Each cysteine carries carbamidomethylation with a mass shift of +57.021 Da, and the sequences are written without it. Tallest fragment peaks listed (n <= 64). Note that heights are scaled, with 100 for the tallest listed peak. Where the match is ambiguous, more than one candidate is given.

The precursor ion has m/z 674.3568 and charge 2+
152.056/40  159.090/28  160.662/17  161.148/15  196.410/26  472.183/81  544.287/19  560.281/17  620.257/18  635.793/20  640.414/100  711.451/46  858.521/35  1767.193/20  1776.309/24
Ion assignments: y6 (640.414) | y7 +A (711.451) | y8 +F (858.521) | b4-H2O (472.183)
Putative peptide: (-17.03)-QNYTFAPVVIGR
Estimated confidence: very likely
PTMs: cyclisation to pyroglutamate on the N-terminus
Calculated mass: 1346.6983 Da
Error: +0.6 ppm
Explained intensity: 52%
Bonds covered: 3 of 11
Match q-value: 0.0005
Protein's organism: Caenorhabditis elegans
Order taken from the database: Q1-T4, P7-R12

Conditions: Biological source: Caenorhabditis elegans. Proteins were proteolysed with trypsin. Mass spectrometer: Q Exactive. These are deconvoluted peaks, so an ion of higher charge, the precursor included, can appear at its 1+ m/z.